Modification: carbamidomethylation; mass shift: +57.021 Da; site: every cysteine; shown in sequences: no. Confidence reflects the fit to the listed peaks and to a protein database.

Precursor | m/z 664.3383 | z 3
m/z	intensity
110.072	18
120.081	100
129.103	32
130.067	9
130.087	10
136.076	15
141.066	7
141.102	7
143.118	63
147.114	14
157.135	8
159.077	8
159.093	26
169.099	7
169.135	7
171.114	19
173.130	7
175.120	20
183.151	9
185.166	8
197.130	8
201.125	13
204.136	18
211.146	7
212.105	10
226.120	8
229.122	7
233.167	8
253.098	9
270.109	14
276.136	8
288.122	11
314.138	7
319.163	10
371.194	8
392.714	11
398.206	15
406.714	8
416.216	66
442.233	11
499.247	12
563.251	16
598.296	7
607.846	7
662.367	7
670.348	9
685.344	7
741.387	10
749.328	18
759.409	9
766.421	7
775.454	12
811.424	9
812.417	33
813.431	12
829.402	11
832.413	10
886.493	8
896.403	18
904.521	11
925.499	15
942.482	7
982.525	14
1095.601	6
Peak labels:
120.081: imm. F
129.103: y_1-H2O
130.087: y_1-NH3
143.118: a_2
147.114: y_1
159.093: imm. W
171.114: b_2
183.151: internal LP-CO
201.125: internal ID-CO
204.136: y_2
211.146: internal LP
229.122: internal ID
270.109: internal PN(deam)G
314.138: internal PTD
319.163: y_3
371.194: internal IDAA
398.206: y_4-H2O
416.216: y_4
442.233: internal PTDK
563.251: y_5
670.348: internal PTDKID
749.328: y_6
896.403: y_7
982.525: b_10
1095.601: b_11
Suggested sequence: GLPTDKIDAALFWM(ox)PN(deam)GK (prob. 95%)
Mods: oxidation on M14 and deamidation on N16; Molecular formula: C91H139N21O27S; Calculated monoisotopic mass: 1989.9870 Da; Precursor error: +3.0 ppm; Intensity explained: 57%; Bond coverage: 9 of 17; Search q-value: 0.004; Protein: Matrix metalloproteinase-14 (MMP14, P50281); Protein positions: 409-426; Neutral mass: 1989.993 Da; Order taken from the database: G1-L2, P3-A10

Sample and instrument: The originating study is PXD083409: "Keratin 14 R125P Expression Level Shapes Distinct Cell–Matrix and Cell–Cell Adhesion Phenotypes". Source species: Homo sapiens. Conditions of this sample: material: integrin adhesion complexes from keratinocytes; time: 72 h culture; extract: DTBP-crosslinked integrin adhesion complex isolation, in-gel trypsin digestion. Proteins were digested with trypsin. Instrument for these spectra: Q Exactive HF.